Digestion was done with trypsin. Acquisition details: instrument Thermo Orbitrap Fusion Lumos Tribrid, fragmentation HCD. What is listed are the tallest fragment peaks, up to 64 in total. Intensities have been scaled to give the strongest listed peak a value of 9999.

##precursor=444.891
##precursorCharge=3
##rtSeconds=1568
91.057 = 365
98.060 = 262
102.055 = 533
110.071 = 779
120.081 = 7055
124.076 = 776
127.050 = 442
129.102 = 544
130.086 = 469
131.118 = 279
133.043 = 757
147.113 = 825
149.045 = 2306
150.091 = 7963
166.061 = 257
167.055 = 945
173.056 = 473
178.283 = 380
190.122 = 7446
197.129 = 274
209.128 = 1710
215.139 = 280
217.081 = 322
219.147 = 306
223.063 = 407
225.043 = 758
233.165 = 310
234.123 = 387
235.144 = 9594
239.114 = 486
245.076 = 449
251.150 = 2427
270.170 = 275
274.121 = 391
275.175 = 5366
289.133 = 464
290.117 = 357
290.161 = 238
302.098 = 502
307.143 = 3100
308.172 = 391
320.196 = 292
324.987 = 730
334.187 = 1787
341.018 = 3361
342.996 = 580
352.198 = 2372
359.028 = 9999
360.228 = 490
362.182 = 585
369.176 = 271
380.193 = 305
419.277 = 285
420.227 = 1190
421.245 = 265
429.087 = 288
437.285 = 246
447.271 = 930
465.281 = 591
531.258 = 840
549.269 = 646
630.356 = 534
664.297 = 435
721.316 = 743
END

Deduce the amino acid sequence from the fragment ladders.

The precursor's neutral mass is 1331.651 Da, given m/z 444.891 and charge 3+.

y ladder, starting at 19.018 for water plus a proton, read from the C-terminus:
y1 147.113: +128.095 = K
y2 307.143: +160.030 = C(+57.02)
y3 420.227: +113.084 = L/I
y4 549.269: +129.042 = E
y5 664.297: +115.028 = D
y6 721.316: +57.019 = G
The whole peptide (MH+) lies 611.34 above the last y ion, matching a gap (residues unknown)

b ladder from the N-terminus, baseline proton = 1.007:
b2 251.150: +250.143 = possibly H + L/I
b3 352.198: +101.048 = T
b4 465.281: +113.083 = L/I

From b 465.281, y 721.316 and the neutral mass: 147.07 = F

Sequence with mass gaps: [250.143 Da]TLFGDELC[Carbamidomethyl]K. L is written for L/I.

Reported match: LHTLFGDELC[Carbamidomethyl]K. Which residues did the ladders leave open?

LH accounts for the 250.143 gap (calc. 250.143).
Total: 1331.654 Da calculated, 1331.651 Da from the precursor.

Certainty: near certain
Peak annotations: 147.113 (y1 +K), 307.143 (y2 +C[Carbamidomethyl]), 420.227 (y3 +L), 549.269 (y4 +E), 664.297 (y5 +D), 721.316 (y6 +G), 251.150 (b2 +LH), 352.198 (b3 +T), 465.281 (b4 +L), 129.102 (y1-H2O), 130.086 (y1-NH3), 289.133 (y2-H2O), 290.117 (y2-NH3), 531.258 (y4-H2O), 334.187 (b3-H2O), 447.271 (b4-H2O), 437.285 (a4), 302.098 (internal GDE), 102.055 (imm E), 110.071 (imm H), 120.081 (imm F), 133.043 (imm C(cam))